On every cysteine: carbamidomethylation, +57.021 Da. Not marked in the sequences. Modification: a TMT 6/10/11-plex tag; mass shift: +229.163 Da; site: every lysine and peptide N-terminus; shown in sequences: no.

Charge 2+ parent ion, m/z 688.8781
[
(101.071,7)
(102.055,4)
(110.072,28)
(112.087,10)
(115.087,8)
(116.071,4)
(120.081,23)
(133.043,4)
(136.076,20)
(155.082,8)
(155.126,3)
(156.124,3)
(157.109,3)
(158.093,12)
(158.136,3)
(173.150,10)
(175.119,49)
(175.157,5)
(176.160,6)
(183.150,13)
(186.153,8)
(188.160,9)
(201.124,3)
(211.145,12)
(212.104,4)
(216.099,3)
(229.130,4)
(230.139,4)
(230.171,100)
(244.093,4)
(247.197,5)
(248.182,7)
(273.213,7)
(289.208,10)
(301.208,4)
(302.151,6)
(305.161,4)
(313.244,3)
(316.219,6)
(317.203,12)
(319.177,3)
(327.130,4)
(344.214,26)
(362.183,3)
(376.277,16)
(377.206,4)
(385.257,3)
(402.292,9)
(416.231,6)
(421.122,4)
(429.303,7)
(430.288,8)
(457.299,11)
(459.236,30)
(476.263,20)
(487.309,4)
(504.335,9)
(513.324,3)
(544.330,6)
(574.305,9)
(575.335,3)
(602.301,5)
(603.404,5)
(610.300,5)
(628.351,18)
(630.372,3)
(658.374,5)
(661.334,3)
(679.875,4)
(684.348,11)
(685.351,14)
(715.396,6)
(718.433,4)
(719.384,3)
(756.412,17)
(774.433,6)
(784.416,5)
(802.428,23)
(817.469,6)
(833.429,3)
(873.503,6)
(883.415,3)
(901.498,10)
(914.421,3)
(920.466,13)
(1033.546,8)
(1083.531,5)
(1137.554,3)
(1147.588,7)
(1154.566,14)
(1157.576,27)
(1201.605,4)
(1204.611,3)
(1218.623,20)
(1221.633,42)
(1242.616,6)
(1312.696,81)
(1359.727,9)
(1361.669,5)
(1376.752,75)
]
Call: NLSNGSVPGFR (near certain, 99%)
Chemical formula: C57[13C]4H98N17[15N]O18
Intensity explained: 44%
Backbone bonds with an ion: 8 of 10
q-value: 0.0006
Protein: PHD and RING finger domain-containing protein 1 (PHRF1, Q9P1Y6)
Location: 615-625
Order taken from the database: P8-F10
Identified fragments:
  112.087 imm(R-17)
  120.081 imm(F)
  157.109 y1-18
  158.093 y1-17
  175.119 y1
  230.171 intact tag
  302.151 int. PGF
  305.161 y2-17
  316.219 a1
  344.214 b1
  362.183 y3-17
  429.303 a2
  457.299 b2
  459.236 y4-17
  476.263 y4
  544.330 b3
  575.335 y5
  658.374 b4
  679.875 prec-18^2
  715.396 b5
  719.384 y7
  774.433 a6
  784.416 b6-18
  802.428 b6
  833.429 y8
  873.503 a7
  901.498 b7
  920.466 y9
  1033.546 y10
  1376.752 prec

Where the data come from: Species sampled: Homo sapiens. Recorded for this sample: strain: iPSC line with NKX2-1 GFP and SFTPC tdTomato reporters; material: iPSC-derived alveolar epithelial type 2 cells; genotype: doxycycline-inducible KRAS G12D in AAVS1; extract: whole proteome; tmt mix: doxycycline vs vehicle. The sample was digested using trypsin. Recorded on Q Exactive HF-X. Fragment peaks have been charge-reduced to 1+ wherever their charge could be determined.